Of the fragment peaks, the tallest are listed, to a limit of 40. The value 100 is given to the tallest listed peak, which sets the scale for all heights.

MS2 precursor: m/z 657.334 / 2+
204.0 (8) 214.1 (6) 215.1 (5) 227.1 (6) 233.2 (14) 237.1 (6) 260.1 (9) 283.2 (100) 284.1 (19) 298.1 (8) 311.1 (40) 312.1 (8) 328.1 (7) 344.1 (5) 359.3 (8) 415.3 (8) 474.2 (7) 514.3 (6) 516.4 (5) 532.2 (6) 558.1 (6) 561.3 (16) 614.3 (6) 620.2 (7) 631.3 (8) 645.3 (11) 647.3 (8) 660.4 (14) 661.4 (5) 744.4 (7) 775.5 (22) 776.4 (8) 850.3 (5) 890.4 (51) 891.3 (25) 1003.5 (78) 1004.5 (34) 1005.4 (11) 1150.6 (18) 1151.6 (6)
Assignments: 283.2 -> a2, 1003.5 -> y9, 890.4 -> y8, 311.1 -> b2, 1004.5 -> y9 M+1, 891.3 -> y8 M+1, 775.5 -> y7, 1150.6 -> y10, 561.3 -> y5, 660.4 -> y6, 260.1 -> y2, 776.4 -> y7 M+1, 359.3 -> y3, 474.2 -> y4, 1151.6 -> y10 M+1, 661.4 -> y6 M+1
Match: YFLDDVSDVLK (firm)
PTMs: none
Chemical formula: C61H92N12O20
Intensity explained: 70%
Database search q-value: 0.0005
Measured neutral mass: 1312.653 Da

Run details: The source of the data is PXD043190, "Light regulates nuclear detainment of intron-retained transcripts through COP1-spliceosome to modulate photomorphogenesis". This one is from Arabidopsis thaliana. The enzyme used for digestion was trypsin. Peptides were fragmented with HCD and the spectra were recorded on Orbitrap Fusion. Fragments were measured at unit resolution, so match them within 0.5 m/z.